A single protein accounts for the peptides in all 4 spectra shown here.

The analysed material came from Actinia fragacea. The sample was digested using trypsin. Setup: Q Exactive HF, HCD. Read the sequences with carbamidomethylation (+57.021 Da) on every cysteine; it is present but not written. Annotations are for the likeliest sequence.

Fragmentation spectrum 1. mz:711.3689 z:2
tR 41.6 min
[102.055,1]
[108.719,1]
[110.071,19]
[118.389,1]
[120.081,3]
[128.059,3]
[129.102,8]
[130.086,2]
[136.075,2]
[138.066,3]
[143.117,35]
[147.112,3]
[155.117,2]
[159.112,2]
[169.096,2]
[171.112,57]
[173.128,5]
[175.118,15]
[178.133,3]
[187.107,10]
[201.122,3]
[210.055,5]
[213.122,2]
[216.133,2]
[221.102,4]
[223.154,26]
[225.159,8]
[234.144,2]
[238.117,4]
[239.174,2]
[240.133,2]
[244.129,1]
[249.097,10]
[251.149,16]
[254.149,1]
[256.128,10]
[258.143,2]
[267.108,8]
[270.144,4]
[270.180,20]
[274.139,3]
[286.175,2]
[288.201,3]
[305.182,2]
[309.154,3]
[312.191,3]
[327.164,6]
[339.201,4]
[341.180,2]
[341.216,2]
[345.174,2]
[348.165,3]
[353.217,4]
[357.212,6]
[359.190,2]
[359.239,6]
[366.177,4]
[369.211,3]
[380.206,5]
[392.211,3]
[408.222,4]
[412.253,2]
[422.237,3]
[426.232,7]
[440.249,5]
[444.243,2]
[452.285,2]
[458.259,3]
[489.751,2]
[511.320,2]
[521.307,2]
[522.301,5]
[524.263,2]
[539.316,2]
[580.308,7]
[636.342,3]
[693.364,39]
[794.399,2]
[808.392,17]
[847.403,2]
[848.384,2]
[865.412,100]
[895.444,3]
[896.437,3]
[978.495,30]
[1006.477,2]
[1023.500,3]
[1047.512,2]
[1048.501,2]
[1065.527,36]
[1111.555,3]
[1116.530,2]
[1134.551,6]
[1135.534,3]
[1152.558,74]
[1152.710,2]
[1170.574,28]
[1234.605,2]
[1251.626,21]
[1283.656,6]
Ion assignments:
175.118 y1+
288.201 y2+
359.239 y3+
522.301 y4+
636.342 y5+
693.364 y6+
808.392 y7+
865.412 y8+
978.495 y9+
489.751 y9++
1065.527 y10+
1152.558 y11+
1251.626 y12+
171.112 b2+
270.180 b3+
357.212 b4+
444.243 b5+
848.384 y8-NH3+
1047.512 y10-H2O+
1048.501 y10-NH3+
524.263 y10-H2O++
1135.534 y11-NH3+
1234.605 y12-NH3+
339.201 b4-H2O+
426.232 b5-H2O+
539.316 b6-H2O+
1116.530 b12-H2O+
143.117 a2+
159.112 internal-VS-CO
169.096 internal-VS-H2O
173.128 internal-SL-CO
187.107 internal-VS
201.122 internal-SL
240.133 internal-SLG-H2O
256.128 internal-VSS-H2O
258.143 internal-SLG
274.139 internal-VSS
286.175 internal-VVS
345.174 internal-SSLG
136.075 immonium Y
Possible peptides:
* AVVSSLGN(deam)GNYAIR - 0.99

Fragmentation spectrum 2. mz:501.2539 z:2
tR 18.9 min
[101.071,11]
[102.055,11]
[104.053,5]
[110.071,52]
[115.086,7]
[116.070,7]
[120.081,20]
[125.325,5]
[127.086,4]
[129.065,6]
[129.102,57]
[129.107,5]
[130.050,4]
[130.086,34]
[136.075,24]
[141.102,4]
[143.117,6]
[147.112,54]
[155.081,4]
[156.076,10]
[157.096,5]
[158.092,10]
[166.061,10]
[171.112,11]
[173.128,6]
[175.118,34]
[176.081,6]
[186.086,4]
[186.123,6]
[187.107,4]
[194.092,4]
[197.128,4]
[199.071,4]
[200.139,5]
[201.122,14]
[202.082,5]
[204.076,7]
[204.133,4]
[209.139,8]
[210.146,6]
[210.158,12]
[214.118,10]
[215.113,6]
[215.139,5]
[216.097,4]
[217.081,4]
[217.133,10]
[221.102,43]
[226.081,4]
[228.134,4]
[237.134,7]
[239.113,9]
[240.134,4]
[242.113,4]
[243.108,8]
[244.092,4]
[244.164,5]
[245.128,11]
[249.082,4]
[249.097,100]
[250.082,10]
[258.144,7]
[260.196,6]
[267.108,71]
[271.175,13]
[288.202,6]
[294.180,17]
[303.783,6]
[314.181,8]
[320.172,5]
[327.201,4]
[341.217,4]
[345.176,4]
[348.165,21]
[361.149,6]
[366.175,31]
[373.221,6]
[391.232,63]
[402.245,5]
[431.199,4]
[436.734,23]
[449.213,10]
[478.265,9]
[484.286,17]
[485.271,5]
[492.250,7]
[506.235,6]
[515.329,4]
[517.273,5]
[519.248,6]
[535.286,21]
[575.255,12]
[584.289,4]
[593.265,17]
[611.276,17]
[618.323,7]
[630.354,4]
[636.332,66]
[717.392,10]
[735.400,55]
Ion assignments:
147.112 y1+
294.180 y2+
391.232 y3+
478.265 y4+
535.286 y5+
636.332 y6+
735.400 y7+
436.734 y8++
267.108 b2+
366.175 b3+
611.276 b6+
129.102 y1-H2O+
130.086 y1-NH3+
373.221 y3-H2O+
517.273 y5-H2O+
618.323 y6-H2O+
717.392 y7-H2O+
249.097 b2-H2O+
348.165 b3-H2O+
449.213 b4-H2O+
506.235 b5-H2O+
593.265 b6-H2O+
102.055 a1+
239.113 a2+
492.250 p-H2O++
173.128 internal-VT-CO
201.122 internal-VT
209.139 internal-HV-CO
217.133 internal-PF-CO
237.134 internal-HV
240.134 internal-VTG-H2O
242.113 internal-GSP
245.128 internal-PF
258.144 internal-VTG
345.176 internal-VTGS
110.071 immonium H
120.081 immonium F
Possible peptides:
* EHVTGSPFK - 0.99

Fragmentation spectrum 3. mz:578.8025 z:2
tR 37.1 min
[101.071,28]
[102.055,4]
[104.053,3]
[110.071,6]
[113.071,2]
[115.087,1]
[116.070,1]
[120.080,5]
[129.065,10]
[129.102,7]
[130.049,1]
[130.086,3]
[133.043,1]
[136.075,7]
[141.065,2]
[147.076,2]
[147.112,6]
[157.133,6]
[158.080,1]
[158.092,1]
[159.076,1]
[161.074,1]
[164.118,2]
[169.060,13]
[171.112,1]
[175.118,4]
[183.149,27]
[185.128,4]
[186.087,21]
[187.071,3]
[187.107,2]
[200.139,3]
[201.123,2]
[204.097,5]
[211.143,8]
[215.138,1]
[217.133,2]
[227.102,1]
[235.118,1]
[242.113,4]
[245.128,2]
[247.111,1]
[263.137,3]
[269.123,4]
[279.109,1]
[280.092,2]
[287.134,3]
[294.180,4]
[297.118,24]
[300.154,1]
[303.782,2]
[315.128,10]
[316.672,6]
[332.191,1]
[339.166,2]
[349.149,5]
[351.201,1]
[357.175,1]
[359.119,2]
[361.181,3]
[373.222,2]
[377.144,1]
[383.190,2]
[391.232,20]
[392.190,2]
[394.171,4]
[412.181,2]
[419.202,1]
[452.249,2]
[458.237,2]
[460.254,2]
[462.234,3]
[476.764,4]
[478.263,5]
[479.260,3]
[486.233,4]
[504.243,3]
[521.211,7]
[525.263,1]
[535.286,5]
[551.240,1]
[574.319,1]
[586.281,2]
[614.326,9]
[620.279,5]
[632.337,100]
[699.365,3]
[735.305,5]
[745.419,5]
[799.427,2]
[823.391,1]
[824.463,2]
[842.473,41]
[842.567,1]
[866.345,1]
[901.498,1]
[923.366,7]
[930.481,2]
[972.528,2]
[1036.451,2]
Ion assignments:
147.112 y1+
294.180 y2+
391.232 y3+
478.263 y4+
535.286 y5+
632.337 y6+
316.672 y6++
745.419 y7+
842.473 y8+
187.071 b2+
315.128 b3+
412.181 b4+
525.263 b5+
129.102 y1-H2O+
130.086 y1-NH3+
373.222 y3-H2O+
460.254 y4-H2O+
614.326 y6-H2O+
824.463 y8-H2O+
476.764 y9-H2O++
169.060 b2-H2O+
297.118 b3-H2O+
394.171 b4-H2O+
102.055 a1+
159.076 a2+
287.134 a3+
158.092 internal-GQ-CO
183.149 internal-PI-CO
186.087 internal-GQ
211.143 internal-PI
217.133 internal-PF-CO
242.113 internal-PGS
245.128 internal-PF
339.166 internal-PGSP
452.249 internal-PIPGS
486.233 internal-PGSPF
101.071 immonium Q
120.080 immonium F
Possible peptides:
* EGQPIPGSPFK - 0.99

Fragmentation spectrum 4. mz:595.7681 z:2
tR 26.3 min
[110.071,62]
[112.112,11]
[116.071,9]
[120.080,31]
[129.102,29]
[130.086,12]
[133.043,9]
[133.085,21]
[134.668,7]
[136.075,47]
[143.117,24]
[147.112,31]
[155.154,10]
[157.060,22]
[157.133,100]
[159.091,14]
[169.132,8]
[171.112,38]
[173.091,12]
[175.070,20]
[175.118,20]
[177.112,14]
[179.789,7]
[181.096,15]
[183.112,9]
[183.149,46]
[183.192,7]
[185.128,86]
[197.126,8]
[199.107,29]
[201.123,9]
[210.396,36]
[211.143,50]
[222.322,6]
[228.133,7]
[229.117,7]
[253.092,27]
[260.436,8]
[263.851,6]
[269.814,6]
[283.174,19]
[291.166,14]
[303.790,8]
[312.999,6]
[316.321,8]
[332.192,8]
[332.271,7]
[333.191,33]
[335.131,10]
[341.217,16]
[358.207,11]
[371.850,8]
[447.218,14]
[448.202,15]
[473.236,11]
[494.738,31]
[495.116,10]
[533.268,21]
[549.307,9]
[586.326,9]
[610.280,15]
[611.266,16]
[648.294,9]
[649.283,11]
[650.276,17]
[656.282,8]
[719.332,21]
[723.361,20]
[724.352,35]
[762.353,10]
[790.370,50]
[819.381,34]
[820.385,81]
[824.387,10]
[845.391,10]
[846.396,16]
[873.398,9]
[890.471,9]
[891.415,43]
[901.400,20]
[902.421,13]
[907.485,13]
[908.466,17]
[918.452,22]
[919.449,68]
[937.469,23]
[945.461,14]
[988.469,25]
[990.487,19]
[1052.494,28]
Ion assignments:
147.112 y1+
333.191 y2+
533.268 y4+
648.294 y5+
719.332 y6+
790.370 y7+
891.415 y8+
988.469 y9+
494.738 y9++
129.102 y1-H2O+
130.086 y1-NH3+
873.398 y8-H2O+
175.070 a2+
159.091 immonium W
Possible peptides:
* SDPTAADAEWK - 0.99

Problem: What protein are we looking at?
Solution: Filamin-A-like (LOC116305872, A0A6P8IWE9, Actinia tenebrosa).